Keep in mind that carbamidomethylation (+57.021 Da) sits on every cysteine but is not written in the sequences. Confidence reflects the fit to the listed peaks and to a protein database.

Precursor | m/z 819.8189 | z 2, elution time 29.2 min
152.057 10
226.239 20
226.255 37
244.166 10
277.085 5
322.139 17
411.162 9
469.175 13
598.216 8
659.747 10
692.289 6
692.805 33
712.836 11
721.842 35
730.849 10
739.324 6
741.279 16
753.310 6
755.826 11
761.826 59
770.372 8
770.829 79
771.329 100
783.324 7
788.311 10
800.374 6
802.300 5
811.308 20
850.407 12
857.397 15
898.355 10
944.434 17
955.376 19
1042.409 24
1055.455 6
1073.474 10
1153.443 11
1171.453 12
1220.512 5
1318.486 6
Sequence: TGYM[Oxidation]ESGNGSEVS[Phospho]PK
Assignment confidence: 90%
PTMs: oxidation on M4 and phosphorylation on S13
Monoisotopic mass: 1637.6280 Da
Share of listed intensity explained: 38%
Cleavages seen: 6 of 14
Neutral mass: 1637.623 Da
Residues the ladder does not order: T1-Y3, S6-N8, G9-V12, P14-K15
Interpreted peaks: 244.17 [y2]; 322.14 [b3]; 411.16 [y3]; 469.18 [b4]; 598.22 [b5]; 770.83 [p-H3PO4(2+)]; 771.33 [p-H3PO4(2+) 13C]; 783.32 [y7]; 811.31 [p-NH3(2+)]; 1153.44 [y11-NH3]

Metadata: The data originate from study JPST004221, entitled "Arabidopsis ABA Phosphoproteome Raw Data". Sample: Arabidopsis thaliana. Recorded for this sample: strain: Col-0; genotype: wild type; material: root; treatment: abscisic acid (ABA); dose: 50 µM; time: 0 min; extract: phosphopeptide enrichment (HAMMOC). The peptides result from digestion with trypsin. Mass spectrometer: Q Exactive. Fragmentation method: HCD.